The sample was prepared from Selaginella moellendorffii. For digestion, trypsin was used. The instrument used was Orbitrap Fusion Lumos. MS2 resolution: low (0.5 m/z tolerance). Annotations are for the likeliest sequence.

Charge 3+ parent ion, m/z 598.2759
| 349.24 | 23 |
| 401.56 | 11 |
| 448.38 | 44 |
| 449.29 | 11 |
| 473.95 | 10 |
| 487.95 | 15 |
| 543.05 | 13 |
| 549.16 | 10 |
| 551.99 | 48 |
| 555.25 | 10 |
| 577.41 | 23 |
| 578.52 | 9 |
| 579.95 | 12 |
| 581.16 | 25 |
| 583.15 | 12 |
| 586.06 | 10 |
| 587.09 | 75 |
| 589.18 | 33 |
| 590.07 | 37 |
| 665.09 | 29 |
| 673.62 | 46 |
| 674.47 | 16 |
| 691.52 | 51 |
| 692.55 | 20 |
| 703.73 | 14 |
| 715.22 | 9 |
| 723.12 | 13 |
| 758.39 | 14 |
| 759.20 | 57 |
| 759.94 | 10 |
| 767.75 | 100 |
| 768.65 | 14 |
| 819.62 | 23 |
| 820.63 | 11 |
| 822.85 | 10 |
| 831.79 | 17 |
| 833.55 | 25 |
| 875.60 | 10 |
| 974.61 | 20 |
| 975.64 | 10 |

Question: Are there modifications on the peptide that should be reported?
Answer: Modifications to report: none.

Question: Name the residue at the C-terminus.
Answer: Arginine, symbol R.

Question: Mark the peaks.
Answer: 349.24 y_3, 448.38 y_4, 577.41 y_5, 691.52 y_6, 819.62 y_7, 703.73 y_12²⁺, 767.75 y_13²⁺, 831.79 y_14²⁺, 875.60 b_7, 974.61 b_8, 487.95 b_8²⁺, 551.99 b_9²⁺, 673.62 b_11²⁺, 723.12 b_12²⁺, 543.05 b_9-H2O²⁺, 449.29 y_4 M+1, 578.52 y_5 M+1, 692.55 y_6 M+1, 820.63 y_7 M+1, 975.64 b_8 M+1

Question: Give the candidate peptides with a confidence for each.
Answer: MQQDKEDVQNEVSSR 0.99